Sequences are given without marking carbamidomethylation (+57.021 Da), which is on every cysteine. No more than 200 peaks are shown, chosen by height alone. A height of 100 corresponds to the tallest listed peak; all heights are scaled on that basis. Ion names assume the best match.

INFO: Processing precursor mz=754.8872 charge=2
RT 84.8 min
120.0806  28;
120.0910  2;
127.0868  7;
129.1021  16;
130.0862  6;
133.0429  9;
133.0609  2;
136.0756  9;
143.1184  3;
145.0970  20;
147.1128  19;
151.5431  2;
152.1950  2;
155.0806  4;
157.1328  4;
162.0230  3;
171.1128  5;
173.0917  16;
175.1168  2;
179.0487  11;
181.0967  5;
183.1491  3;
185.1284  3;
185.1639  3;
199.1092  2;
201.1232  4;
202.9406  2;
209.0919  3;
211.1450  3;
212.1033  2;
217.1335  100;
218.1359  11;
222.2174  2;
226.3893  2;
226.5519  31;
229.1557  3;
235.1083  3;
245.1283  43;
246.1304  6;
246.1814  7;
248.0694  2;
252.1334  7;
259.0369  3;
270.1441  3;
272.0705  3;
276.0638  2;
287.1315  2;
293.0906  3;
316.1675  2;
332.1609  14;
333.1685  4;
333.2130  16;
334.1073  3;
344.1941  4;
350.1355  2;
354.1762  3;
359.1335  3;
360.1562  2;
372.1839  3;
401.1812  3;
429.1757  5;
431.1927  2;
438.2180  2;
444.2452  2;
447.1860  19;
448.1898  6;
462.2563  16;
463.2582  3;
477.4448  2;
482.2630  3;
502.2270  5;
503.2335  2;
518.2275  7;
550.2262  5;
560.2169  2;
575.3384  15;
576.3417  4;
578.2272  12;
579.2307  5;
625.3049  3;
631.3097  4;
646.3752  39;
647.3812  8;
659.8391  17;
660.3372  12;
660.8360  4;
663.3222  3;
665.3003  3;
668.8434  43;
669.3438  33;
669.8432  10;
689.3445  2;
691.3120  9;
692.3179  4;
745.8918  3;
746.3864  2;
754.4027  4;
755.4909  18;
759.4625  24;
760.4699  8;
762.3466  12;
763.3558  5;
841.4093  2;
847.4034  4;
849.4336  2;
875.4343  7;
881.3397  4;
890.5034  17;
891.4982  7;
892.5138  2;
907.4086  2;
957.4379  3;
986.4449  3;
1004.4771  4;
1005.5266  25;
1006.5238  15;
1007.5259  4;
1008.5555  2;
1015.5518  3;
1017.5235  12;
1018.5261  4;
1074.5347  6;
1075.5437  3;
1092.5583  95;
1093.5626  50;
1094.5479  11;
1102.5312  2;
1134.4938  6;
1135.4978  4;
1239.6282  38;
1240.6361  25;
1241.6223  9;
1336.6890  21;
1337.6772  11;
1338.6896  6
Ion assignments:
147.1128	y1 +K
246.1814	y2 +V
333.2130	y3 +S
462.2563	y4 +E
575.3384	y5 +I
646.3752	y6 +A
759.4625	y7 +I
890.5034	y8 +M
1005.5266	y9 +D
1092.5583	y10 +S
1239.6282	y11 +F
1336.6890	y12 +P
668.8434	y12^2+
173.0917	b2 +AT
270.1441	b3 +P
129.1021	y1-H2O
130.0862	y1-NH3
229.1557	y2-NH3
444.2452	y4-H2O
659.8391	y12-H2O^2+
155.0806	b2-H2O
252.1334	b3-H2O
145.0970	a2
157.1328	int(IA-CO)
171.1128	int(TP-CO)
181.0967	int(TP-H2O)
185.1284	int(IA)
199.1092	int(TP)
217.1335	int(PF-CO)
235.1083	int(FS)
245.1283	int(PF)
316.1675	int(MIA)
332.1609	int(PFS)
334.1073	int(SDM)
350.1355	int(FSD)
360.1562	int(DMI)
431.1927	int(DMIA)
447.1860	int(PFSD)
578.2272	int(PFSDM)
691.3120	int(PFSDMI)
120.0806	Imm-F
218.1359	int(PF-CO) iso1
246.1304	int(PF) iso1
448.1898	int(PFSD) iso1
463.2582	y4 iso1
576.3417	y5 iso1
579.2307	int(PFSDM) iso1
647.3812	y6 iso1
660.3372	y12-H2O^2+ iso1
660.8360	y12-H2O^2+ iso2
669.3438	y12^2+ iso1
669.8432	y12^2+ iso2
692.3179	int(PFSDMI) iso1
760.4699	y7 iso1
1006.5238	y9 iso1
1007.5259	y9 iso2
1093.5626	y10 iso1
1240.6361	y11 iso1
Matches:
- ATPFSDMIAIESVK, 0.75
- ATPFSDMLAIESVK, 0.25
Mass alone cannot separate the I and L versions.
Neutral mass: 1507.760 Da

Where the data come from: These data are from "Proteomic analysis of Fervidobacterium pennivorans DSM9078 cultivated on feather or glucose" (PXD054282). Origin (species): Fervidobacterium pennivorans DSM 9078. Sample details: strain: DSM 9078; genome: CP003260. The digesting enzyme was trypsin. Acquisition was done on Orbitrap Exploris 480.